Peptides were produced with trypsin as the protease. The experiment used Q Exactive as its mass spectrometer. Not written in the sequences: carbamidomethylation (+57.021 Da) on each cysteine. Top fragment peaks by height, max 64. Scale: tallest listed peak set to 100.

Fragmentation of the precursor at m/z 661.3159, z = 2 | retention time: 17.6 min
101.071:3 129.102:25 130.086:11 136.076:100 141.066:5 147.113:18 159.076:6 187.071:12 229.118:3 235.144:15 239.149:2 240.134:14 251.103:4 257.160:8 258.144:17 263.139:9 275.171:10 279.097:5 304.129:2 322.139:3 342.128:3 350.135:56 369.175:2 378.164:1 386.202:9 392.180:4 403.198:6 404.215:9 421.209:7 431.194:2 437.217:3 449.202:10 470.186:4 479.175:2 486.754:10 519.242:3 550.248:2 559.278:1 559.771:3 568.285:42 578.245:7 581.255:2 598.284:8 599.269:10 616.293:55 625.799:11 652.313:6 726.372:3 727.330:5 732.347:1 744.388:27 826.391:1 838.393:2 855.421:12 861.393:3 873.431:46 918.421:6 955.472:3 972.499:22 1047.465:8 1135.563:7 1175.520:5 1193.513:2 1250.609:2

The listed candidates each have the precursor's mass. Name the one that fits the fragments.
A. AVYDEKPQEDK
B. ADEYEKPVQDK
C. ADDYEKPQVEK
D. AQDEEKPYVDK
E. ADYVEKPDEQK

E, which is ADYVEKPDEQK.

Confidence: secure, 99%
Peak labels: 101.071: immonium Q, 129.102: y1-H2O+, 130.086: y1-NH3+, 136.076: immonium Y, 147.113: y1+, 159.076: a2+, 187.071: b2+, 229.118: internal VE, 235.144: internal YV-CO, 251.103: internal DY-CO, 257.160: y2-H2O+, 258.144: y2-NH3+, 263.139: internal YV, 275.171: y2+, 279.097: internal DY, 322.139: a3+, 342.128: internal PDE, 350.135: b3+, 378.164: internal DYV, 386.202: y3-H2O+, 392.180: internal YVE, 404.215: y3+, 421.209: a4+, 431.194: b4-H2O+, 437.217: y7++, 449.202: b4+, 470.186: internal PDEQ, 486.754: y8++, 519.242: y4+, 550.248: a5+, 559.278: y9-H2O++, 559.771: y9-NH3++, 568.285: y9++, 578.245: b5+, 598.284: y5-H2O+, 599.269: y5-NH3+, 616.293: y5+, 625.799: y10++, 652.313: precursor-H2O++, 726.372: y6-H2O+, 744.388: y6+, 855.421: y7-H2O+, 873.431: y7+, 918.421: b8+, 955.472: y8-NH3+, 972.499: y8+, 1047.465: b9+, 1135.563: y9+, 1175.520: b10+